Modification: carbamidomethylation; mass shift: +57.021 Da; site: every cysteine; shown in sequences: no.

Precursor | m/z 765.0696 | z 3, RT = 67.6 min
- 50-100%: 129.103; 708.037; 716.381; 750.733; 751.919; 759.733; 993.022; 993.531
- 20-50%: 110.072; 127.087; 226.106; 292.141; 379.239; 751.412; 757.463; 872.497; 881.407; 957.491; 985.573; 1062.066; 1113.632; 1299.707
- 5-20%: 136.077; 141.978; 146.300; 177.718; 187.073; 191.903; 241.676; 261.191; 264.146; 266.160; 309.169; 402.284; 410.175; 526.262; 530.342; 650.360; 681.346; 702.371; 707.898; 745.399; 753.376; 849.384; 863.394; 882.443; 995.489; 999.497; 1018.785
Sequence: K[+43.0058]HADSVAELGEQIDNLQRVK, 0.80 / [+43.0058]-KHADSVAELGEQIDNLQRVK, 0.05 / none of these, 0.15
These differ only in where the modification sits.
Observed mass: 2292.187 Da
Fragment annotation for the leading candidate:
993.53 y18^2 13C
129.10 y1-H2O
708.04 y19^3
993.02 y18^2
872.50 y7
292.14 b2-NH3
110.07 immonium H
881.41 b8
985.57 y8
379.24 y6^2
1299.71 y11
957.49 y17^2
1113.63 y9
757.46 y6
309.17 b2
402.28 y3
863.39 b8-H2O
882.44 b16^2
650.36 y11^2
530.34 y4
526.26 b10^2

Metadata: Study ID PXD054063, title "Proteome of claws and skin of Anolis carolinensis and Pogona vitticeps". The study covers Anolis carolinensis and Pogona vitticeps. Sample conditions: material: back skin. The digestion used trypsin. Instrument: Orbitrap Exploris 480, HCD.